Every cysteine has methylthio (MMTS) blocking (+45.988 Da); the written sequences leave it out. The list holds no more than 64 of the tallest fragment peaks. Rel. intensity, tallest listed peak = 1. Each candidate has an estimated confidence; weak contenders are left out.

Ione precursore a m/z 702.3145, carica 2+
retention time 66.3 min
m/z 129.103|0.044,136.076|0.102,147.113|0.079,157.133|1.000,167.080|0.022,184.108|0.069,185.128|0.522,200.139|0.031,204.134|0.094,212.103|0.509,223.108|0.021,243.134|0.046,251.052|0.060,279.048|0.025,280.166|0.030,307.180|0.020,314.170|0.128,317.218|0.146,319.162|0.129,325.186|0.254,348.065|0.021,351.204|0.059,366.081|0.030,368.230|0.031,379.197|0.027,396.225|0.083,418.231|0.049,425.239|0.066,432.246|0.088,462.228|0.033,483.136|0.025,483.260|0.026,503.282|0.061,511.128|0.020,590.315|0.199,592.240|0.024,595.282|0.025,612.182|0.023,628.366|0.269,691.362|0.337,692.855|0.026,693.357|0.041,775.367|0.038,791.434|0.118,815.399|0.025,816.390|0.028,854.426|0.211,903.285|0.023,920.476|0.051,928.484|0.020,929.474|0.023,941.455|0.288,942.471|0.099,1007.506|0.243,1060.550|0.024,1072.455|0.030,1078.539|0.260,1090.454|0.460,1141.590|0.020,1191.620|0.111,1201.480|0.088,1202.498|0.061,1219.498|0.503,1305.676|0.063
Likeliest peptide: AIECSYTSADGLK (very strong)
Modifications: only the fixed ones; Formula: C58H94N14O22S2; Matched intensity: 58%; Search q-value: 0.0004; Organism: Rattus norvegicus; Neutral mass: 1402.614 Da; Stretches of unproven order: A1-I2, G11-L12
Fragment assignments:
129.10 y1-H2O+
136.08 imm Y
147.11 y1+
157.13 a2+
185.13 b2+
243.13 IE internal
251.05 EC-CO internal
279.05 EC internal
314.17 b3+
317.22 y3+
366.08 ECS internal
432.25 y4+
462.23 y9-H2O++
503.28 y5+
590.32 y6+
691.36 y7+
854.43 y8+
941.46 y9+
1090.45 y10+
1201.48 y11-H2O+
1219.50 y11+

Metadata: The sample under study is from Rattus norvegicus. The sample: strain: BXH6 recombinant inbred; material: liver; genotype: wild type. The proteins underwent trypsin digestion. Recorded with HCD fragmentation (instrument: Orbitrap Exploris 480).